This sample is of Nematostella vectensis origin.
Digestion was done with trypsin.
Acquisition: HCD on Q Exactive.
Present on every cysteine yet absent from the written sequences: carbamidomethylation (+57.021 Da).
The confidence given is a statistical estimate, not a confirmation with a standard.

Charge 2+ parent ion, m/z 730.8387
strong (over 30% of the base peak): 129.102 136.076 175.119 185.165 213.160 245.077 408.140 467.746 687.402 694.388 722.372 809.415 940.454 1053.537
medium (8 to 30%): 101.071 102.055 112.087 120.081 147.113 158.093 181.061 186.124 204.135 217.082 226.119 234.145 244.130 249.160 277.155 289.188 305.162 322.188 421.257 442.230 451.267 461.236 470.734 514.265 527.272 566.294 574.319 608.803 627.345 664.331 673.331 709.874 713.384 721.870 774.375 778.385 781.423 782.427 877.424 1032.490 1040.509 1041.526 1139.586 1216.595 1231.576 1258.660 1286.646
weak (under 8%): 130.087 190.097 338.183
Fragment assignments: y1 at 175.119, y2 at 338.183, y3 at 451.267, y4 at 566.294, y5 at 694.388, y6 at 809.415, y7 at 940.454, y7++ at 470.734, y8 at 1053.537, y8++ at 527.272, y9 at 1216.595, y9++ at 608.803, y10++ at 673.331, b2 at 245.077, b3 at 408.140, y1-NH3 at 158.093, a2 at 217.082, int(DK) at 244.130, int(YI-CO) at 249.160, int(YI) at 277.155, imm. E at 102.055, imm. R-NH3 at 112.087, imm. Y at 136.076
Call: DEYIMDKDIYR
Certainty: confident, 99%
PTMs: none; Formula: C64H97N15O22S; Monoisotopic mass: 1459.6653 Da; Backbone bonds with an ion: 10 of 10; Measured neutral mass: 1459.663 Da